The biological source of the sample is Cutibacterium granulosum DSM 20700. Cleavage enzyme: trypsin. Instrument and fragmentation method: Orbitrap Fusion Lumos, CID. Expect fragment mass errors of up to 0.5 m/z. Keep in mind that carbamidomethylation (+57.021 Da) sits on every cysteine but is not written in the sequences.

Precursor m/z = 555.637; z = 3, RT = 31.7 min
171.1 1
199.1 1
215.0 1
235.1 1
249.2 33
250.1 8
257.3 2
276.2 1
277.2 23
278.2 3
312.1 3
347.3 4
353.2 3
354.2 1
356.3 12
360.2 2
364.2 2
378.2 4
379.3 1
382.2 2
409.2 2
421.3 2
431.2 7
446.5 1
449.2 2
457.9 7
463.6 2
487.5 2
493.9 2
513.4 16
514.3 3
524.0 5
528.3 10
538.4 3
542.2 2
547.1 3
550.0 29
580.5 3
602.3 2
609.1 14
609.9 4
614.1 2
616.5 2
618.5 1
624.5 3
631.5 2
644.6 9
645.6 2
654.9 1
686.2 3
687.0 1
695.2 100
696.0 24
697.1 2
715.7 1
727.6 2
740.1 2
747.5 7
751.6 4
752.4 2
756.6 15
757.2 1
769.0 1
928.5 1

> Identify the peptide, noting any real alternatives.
{"YLTAGIGVHHAGMLPK": "very strong"}

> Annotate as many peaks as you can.
249.2 -> a(2), 277.2 -> b(2), 378.2 -> b(3), 379.3 -> b(3) isotope, 431.2 -> b(4)-H2O, 449.2 -> b(4), 524.0 -> y(10)++, 528.3 -> y(5)-NH3, 550.0 -> prec-H2O+++, 609.1 -> y(12)++, 616.5 -> y(6), 644.6 -> y(13)++, 695.2 -> y(14)++